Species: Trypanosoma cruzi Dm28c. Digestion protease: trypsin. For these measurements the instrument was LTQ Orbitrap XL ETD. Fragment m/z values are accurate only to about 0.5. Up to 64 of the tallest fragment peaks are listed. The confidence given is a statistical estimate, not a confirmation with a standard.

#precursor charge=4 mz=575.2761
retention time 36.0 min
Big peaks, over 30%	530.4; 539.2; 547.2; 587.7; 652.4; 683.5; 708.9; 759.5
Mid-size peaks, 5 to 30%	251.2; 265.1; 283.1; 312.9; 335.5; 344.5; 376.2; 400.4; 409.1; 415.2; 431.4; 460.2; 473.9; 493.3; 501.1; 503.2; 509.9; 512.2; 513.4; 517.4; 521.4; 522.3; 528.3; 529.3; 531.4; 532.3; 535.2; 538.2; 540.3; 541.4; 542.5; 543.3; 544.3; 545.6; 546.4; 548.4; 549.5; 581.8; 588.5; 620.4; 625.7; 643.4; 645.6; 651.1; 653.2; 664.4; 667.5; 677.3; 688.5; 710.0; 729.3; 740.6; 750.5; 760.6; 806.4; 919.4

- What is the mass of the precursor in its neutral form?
  2297.075 Da, obtained as 4 × (m/z − 1.00728).

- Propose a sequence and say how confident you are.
    LHGDDDKTLEDIEEEQQKR (0.99)

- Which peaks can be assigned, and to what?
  [(251.2, "b2"), (431.4, "y3"), (530.4, "y8 2+"), (538.2, "b5"), (587.7, "y9 2+ or y14 3+"), (620.4, "b11 2+"), (652.4, "y10 2+"), (683.5, "y17 3+"), (688.5, "y5"), (708.9, "y11 2+ or b18 3+"), (759.5, "y12 2+")]

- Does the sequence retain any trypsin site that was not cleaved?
  n = 2; after K7 and K18.

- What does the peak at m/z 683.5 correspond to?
  Peak at m/z 683.5, assigned y17 3+: the last 17 residues (GDDDKTLEDIEEEQQKR), charge 3+.

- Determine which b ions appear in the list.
  b2, b5 and b11.